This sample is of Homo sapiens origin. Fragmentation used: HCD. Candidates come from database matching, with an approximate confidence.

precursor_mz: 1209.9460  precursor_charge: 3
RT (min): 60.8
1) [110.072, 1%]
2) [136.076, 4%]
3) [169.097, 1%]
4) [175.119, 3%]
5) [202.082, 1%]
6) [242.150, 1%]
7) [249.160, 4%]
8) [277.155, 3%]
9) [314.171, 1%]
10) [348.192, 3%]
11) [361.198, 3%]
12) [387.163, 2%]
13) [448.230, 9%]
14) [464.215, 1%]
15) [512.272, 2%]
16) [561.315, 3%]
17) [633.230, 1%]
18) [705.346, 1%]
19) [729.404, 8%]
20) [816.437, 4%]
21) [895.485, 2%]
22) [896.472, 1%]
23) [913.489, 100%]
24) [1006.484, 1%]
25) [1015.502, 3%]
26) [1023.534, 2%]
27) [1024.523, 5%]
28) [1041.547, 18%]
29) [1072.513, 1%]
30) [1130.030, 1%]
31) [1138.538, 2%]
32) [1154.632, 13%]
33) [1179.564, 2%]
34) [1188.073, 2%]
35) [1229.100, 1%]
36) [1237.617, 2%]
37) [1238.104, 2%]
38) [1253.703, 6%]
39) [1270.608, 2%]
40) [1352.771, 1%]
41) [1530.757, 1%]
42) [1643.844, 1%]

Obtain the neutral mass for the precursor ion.
3626.816 Da. Working: subtract the proton mass 1.00728 from the m/z, then multiply by 3.

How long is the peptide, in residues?
34 residues in total.

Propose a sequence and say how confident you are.
YLALEDGGSAHGVFLLNSNAMDVVLQPSPALSWR, 99%

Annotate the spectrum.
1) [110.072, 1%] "immonium H"
2) [136.076, 4%] "immonium Y"
3) [169.097, 1%] "internal PA"
4) [175.119, 3%] "y1"
5) [202.082, 1%] "internal NS"
6) [242.150, 1%] "internal LQ"
7) [249.160, 4%] "a2"
8) [277.155, 3%] "b2"
9) [314.171, 1%] "internal ALE"
10) [348.192, 3%] "b3"
11) [361.198, 3%] "y2"
12) [387.163, 2%] "internal NSNA"
13) [448.230, 9%] "y3"
14) [464.215, 1%] "unknown"
15) [512.272, 2%] "y9-H2O++"
16) [561.315, 3%] "y4"
17) [633.230, 1%] "unknown"
18) [705.346, 1%] "b6"
19) [729.404, 8%] "y6"
20) [816.437, 4%] "y7"
21) [895.485, 2%] "y8-H2O"
22) [896.472, 1%] "unknown"
23) [913.489, 100%] "y8"
24) [1006.484, 1%] "unknown"
25) [1015.502, 3%] "b20++"
26) [1023.534, 2%] "y9-H2O"
27) [1024.523, 5%] "y9-NH3"
28) [1041.547, 18%] "y9"
29) [1072.513, 1%] "b21-NH3++"
30) [1130.030, 1%] "b22-NH3++"
31) [1138.538, 2%] "b22++"
32) [1154.632, 13%] "y10"
33) [1179.564, 2%] "b23-NH3++"
34) [1188.073, 2%] "b23++"
35) [1229.100, 1%] "b24-NH3++"
36) [1237.617, 2%] "unknown"
37) [1238.104, 2%] "unknown"
38) [1253.703, 6%] "y11"
39) [1270.608, 2%] "b13"
40) [1352.771, 1%] "y12"
41) [1530.757, 1%] "b15"
42) [1643.844, 1%] "b16"